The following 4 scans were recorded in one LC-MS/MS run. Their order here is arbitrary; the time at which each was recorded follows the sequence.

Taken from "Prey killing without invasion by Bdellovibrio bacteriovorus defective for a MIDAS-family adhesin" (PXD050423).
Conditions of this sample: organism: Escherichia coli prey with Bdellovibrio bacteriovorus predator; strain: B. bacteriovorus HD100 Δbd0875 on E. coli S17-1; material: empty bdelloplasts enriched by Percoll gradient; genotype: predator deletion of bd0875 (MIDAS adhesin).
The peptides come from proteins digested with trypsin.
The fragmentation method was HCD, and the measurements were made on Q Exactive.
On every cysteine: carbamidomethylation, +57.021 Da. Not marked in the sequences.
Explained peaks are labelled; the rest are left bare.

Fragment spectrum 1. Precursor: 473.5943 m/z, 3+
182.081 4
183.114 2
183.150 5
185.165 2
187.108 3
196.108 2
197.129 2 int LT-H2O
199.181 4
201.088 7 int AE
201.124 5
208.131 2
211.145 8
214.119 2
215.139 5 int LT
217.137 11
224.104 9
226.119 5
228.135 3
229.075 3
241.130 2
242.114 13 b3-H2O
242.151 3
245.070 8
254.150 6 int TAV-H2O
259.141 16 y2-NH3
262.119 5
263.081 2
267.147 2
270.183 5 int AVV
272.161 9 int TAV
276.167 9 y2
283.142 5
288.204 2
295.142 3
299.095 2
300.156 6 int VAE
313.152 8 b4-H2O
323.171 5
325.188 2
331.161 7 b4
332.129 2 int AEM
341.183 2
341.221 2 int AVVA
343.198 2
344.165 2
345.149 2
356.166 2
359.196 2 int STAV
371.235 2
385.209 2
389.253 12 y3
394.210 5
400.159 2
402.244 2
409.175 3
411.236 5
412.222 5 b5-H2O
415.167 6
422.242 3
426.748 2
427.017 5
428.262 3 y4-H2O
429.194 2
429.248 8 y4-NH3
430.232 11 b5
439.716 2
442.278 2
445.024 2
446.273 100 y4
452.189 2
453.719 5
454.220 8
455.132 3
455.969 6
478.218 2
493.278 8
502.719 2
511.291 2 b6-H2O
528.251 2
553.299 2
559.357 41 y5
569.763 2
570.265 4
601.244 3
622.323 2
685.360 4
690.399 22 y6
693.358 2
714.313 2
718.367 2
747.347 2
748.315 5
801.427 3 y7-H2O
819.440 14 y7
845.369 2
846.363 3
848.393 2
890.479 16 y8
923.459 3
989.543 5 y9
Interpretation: ASTAVVAEMLGLTR - almost certain
tR = 85.5 min

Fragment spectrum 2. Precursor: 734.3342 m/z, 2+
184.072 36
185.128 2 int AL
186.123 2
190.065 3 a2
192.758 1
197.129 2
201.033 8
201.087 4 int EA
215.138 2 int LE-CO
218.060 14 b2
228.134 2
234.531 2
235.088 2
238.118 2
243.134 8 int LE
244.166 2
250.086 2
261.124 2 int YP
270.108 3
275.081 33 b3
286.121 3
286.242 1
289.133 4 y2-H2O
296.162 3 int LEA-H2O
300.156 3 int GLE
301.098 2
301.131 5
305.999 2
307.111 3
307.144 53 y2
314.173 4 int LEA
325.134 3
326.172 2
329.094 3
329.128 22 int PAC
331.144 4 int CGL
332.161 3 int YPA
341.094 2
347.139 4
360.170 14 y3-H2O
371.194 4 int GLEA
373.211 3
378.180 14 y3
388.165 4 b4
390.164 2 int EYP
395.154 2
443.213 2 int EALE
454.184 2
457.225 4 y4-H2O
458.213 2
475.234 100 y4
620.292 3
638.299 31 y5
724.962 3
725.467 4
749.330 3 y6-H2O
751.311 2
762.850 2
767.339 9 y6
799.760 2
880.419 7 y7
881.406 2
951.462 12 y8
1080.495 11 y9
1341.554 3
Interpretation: GCGLEALEYPACK - almost certain
tR = 36.7 min

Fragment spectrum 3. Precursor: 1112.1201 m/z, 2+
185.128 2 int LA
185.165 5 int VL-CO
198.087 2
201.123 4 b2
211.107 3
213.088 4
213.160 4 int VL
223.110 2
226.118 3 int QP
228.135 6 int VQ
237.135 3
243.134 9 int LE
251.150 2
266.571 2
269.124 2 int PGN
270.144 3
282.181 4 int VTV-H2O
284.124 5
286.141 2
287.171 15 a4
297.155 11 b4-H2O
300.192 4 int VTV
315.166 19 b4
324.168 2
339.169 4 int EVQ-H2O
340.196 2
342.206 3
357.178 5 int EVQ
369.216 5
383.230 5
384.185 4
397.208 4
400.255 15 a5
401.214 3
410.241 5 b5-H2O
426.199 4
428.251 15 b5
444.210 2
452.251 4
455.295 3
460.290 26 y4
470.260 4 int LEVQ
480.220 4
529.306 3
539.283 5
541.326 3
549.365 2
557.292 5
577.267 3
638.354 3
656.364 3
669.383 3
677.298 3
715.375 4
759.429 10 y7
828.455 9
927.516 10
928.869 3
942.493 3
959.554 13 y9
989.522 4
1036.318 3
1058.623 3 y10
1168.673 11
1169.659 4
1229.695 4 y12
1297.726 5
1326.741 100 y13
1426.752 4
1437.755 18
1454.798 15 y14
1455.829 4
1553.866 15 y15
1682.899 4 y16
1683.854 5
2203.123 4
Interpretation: LSGGILEVQPGNVTVLADTAIR - almost certain
tR = 92.3 min

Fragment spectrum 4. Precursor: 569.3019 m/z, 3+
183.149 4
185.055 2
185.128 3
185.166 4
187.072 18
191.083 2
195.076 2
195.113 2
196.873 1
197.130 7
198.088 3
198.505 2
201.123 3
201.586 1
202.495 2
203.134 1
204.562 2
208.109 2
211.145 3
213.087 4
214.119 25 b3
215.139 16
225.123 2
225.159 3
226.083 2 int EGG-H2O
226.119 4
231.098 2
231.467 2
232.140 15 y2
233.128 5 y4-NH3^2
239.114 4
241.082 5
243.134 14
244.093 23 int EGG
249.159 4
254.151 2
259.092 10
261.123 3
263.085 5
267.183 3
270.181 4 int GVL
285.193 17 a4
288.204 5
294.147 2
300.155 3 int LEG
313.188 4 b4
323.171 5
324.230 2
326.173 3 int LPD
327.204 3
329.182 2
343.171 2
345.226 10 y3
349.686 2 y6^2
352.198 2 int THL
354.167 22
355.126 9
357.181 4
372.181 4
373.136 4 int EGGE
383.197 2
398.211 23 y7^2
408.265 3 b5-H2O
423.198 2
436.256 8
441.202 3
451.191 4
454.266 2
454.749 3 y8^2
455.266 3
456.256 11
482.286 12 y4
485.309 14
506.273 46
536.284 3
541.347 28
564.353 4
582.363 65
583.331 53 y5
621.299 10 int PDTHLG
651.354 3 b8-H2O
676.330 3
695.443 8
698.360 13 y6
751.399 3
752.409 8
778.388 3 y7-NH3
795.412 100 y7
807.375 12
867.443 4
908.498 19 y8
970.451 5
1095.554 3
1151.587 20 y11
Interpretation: GVGVLEGGELPDTHLGR - almost certain
tR = 39.1 min